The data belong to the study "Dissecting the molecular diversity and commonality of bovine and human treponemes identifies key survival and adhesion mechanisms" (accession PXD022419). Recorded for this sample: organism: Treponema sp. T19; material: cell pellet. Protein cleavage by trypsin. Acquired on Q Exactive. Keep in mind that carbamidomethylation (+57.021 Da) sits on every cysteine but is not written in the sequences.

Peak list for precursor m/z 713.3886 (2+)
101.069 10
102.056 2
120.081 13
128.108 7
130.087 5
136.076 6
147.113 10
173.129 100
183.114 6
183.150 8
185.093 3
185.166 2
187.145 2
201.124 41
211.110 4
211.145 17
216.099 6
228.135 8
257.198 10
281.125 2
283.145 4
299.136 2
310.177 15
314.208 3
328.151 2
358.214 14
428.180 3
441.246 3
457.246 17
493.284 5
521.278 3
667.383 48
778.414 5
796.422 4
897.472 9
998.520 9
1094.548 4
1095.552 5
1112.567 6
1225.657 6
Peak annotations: y1 (147.113); y2 (310.177); y3 (457.246); y5 (667.383); y6 (796.422); y7 (897.472); y8 (998.520); y9 (1112.567); y10 (1225.657); b2 (201.124); b3 (314.208); y1-NH3 (130.087); y6-H2O (778.414); y9-H2O (1094.548); y9-NH3 (1095.552); b2-H2O (183.114); a2 (173.129); int PL-CO (183.150); int PL (211.145); int NT (216.099); int LN (228.135); int TEP (328.151); int PLF (358.214); int PLFY (521.278); imm. E (102.056); imm. F (120.081); imm. Y (136.076)
Likeliest peptide: TVLNTTEPLFYK (prob. 99%)
Molecular formula: C67H104N14O20; Calculated monoisotopic mass: 1424.7551 Da; Precursor error: +5.3 ppm; Intensity explained: 87%; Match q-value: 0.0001; From protein: Cadherin domain-containing protein (HMPREF9195_00103, A0AA87THL0); Order taken from the database: T1-V2, P8-L9